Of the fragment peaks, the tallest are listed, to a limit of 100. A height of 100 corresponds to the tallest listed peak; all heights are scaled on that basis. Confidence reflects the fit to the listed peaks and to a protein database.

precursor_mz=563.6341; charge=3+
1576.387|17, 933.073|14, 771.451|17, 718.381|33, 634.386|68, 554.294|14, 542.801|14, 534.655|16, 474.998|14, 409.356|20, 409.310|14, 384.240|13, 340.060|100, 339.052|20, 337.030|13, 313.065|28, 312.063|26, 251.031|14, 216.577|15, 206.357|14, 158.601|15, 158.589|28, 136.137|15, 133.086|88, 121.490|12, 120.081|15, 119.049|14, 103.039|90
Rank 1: QHRLVHAQHFPYR 90%
PTMs: none
Precursor error: -0.2 ppm
Share of listed intensity explained: 15%
Cleavages seen: 3 of 12
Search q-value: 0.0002
Source protein: Zinc finger protein 574 (ZNF574, Q6ZN55)
Precursor neutral mass: 1687.880 Da
Fragment assignments: {"F immonium": 120.081, "b9++": 554.294, "b5": 634.386, "b6": 771.451}

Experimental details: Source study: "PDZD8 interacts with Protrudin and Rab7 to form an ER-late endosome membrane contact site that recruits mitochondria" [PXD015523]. Sampled organism(s): Homo sapiens. The study identifies interaction partners of the ER protein PDZD8 and of Protrudin (ZFYVE27) to characterise an ER–late endosome membrane contact site. Endogenous proteins were immunoprecipitated from crosslinked HCT116 cells with anti-PDZD8 or anti-Protrudin antibodies, or without antibody as control, in three biological replicates each, and analysed by label-free mass spectrometry. Sample details: strain: HCT116; material: cells; treatment: DSP crosslinking; extract: immunoprecipitation, on-bead tryptic digest. The peptides come from proteins digested with trypsin. Which instrument? Q Exactive Plus. Peaks come from MaxQuant's processed lists, in which most multiply charged fragments are given as 1+.